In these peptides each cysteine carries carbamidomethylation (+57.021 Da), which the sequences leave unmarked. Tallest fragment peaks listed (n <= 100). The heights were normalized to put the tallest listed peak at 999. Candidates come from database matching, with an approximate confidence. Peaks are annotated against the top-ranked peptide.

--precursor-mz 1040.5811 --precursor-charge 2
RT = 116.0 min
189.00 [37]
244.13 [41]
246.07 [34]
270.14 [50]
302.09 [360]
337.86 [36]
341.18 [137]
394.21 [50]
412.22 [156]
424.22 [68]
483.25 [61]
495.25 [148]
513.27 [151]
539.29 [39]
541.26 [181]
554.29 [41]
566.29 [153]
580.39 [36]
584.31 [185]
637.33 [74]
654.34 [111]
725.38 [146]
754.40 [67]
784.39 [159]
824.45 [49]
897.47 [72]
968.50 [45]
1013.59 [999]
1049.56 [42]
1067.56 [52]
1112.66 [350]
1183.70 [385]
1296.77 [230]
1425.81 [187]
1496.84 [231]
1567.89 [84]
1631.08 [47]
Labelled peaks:
m/z 244.13: b3
m/z 270.14: internal ATP
m/z 341.18: b4
m/z 412.22: internal PTAAA
m/z 424.22: b5-H2O
m/z 495.25: b6-H2O
m/z 513.27: b6
m/z 541.26: internal PTAAAE
m/z 566.29: b7-H2O
m/z 584.31: b7
m/z 637.33: b8-H2O
m/z 784.39: b9
m/z 897.47: b10
m/z 968.50: b11
m/z 1013.59: y9
m/z 1049.56: b12-H2O
m/z 1067.56: b12
m/z 1112.66: y10
m/z 1183.70: y11
m/z 1296.77: y12
m/z 1425.81: y13
m/z 1496.84: y14
m/z 1567.89: y15
Leading candidate: AATPTAAAELAVPVLSDELLK (highly likely)
Modifications: none
Monoisotopic mass: 2079.1463 Da
Mass error: +0.6 ppm
Cleavages seen: 9 of 20
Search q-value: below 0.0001
Neutral mass: 2079.148 Da
Order not fixed by the main ion series: A1-T3, T5-A6, P13-K21

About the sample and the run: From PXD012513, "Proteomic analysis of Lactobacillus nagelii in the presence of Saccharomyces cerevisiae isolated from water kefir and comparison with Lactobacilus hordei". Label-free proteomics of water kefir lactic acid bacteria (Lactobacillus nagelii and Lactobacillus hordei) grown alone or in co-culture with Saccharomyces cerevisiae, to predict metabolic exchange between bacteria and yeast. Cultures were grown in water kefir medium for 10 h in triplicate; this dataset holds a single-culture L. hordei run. Cleaved with trypsin. Spectra were recorded on Q Exactive HF using HCD fragmentation.